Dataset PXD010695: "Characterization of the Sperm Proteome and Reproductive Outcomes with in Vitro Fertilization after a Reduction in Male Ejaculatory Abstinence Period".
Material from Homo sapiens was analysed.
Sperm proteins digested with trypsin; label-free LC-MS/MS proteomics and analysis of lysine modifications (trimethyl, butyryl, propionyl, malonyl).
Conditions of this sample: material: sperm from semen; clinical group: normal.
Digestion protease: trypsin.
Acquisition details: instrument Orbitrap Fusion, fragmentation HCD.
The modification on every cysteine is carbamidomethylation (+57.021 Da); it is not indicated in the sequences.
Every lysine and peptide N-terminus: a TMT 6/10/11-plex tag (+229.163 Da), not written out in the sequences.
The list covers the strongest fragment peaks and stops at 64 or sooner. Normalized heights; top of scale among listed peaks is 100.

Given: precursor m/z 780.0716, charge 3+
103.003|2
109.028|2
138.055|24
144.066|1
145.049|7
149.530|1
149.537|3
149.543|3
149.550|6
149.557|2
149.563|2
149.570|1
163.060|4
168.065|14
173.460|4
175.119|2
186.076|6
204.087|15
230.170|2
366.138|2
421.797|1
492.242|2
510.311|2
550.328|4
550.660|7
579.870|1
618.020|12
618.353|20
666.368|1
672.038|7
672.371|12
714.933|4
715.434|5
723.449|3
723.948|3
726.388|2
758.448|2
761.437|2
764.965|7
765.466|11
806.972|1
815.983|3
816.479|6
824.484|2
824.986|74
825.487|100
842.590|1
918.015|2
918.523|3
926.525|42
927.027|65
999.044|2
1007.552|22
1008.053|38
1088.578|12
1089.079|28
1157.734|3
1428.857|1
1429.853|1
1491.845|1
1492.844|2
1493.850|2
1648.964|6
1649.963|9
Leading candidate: GKVVSVEN[Glycan:HexNAc2Hex3]R
Confidence in the match: 90%
Modified residues: an N-glycan of composition HexNAc2Hex3 on N8
Chemical formula: C91[13C]8H170N18[15N]2O43
Calculated monoisotopic mass: 2337.1940 Da
Precursor error: -0.4 ppm
Matched intensity: 83%
Source protein: Zona pellucida-binding protein 1 (ZPBP, Q9BS86)
Location: 107-115
Taxon: Homo sapiens
Neutral mass: 2337.193 Da
Residues the ladder does not order: G1-V4, S5-E7
Ions assigned:
138.055,HexNAc fragment
144.066,HexNAc fragment
168.065,HexNAc-2H2O
175.119,y1
186.076,HexNAc-H2O
204.087,HexNAc
230.170,tag ion
366.138,HexHexNAc
421.797,b4^2
550.328,Y1^3
618.020,Y2^3
618.353,Y2^3+i
672.038,Y3^3
672.371,Y3^3+i
723.449,Y0^2
723.948,Y0^2+i
824.986,Y1^2
825.487,Y1^2+i
842.590,b4
926.525,Y2^2
927.027,Y2^2+i
1007.552,Y3^2
1008.053,Y3^2+i
1088.578,Y4^2
1089.079,Y4^2+i
1157.734,b7
1648.964,Y1
1649.963,Y1+i